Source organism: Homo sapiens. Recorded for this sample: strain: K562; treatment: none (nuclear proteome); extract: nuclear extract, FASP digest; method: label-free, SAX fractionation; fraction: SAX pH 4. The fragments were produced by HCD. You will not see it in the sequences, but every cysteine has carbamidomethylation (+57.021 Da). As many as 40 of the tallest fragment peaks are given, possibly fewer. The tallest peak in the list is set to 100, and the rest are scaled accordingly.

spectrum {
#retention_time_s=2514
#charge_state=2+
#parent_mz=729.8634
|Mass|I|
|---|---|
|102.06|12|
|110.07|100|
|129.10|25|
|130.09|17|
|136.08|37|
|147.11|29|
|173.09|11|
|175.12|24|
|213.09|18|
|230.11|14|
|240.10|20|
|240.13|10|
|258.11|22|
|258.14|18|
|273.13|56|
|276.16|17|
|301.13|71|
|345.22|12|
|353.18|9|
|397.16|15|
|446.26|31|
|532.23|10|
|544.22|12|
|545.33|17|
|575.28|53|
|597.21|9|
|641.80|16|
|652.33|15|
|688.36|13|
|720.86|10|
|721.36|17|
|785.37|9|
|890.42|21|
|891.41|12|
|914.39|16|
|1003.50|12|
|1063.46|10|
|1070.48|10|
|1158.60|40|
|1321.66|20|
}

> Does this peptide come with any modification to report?
No, none.

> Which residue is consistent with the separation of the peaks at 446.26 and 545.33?
The gap equals 99.07 and corresponds to valine (V), which has a residue mass of 99.07.

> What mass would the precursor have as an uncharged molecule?
Applying (m/z − 1.00728) × 2 yields 1457.712 Da.

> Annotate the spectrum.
[(147.11, "y1+"), (276.16, "y2+"), (446.26, "y4+"), (545.33, "y5+"), (1158.60, "y10+"), (1321.66, "y11+"), (301.13, "b2+"), (544.22, "b4+"), (785.37, "b6+"), (914.39, "b7+"), (1070.48, "b9+"), (129.10, "y1-H2O+"), (130.09, "y1-NH3+"), (258.14, "y2-H2O+"), (652.33, "y11-H2O++"), (397.16, "b3-H2O+"), (273.13, "a2+"), (720.86, "p-H2O++"), (721.36, "p-NH3++"), (230.11, "int. QE-CO"), (240.10, "int. QE-H2O"), (258.11, "int. QE"), (102.06, "imm(E)"), (110.07, "imm(H)"), (136.08, "imm(Y)")]

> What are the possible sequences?
1. HYNELQEVGLEK - secure

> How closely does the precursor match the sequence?
Error -1.9 ppm vs. calculated m/z 729.8648.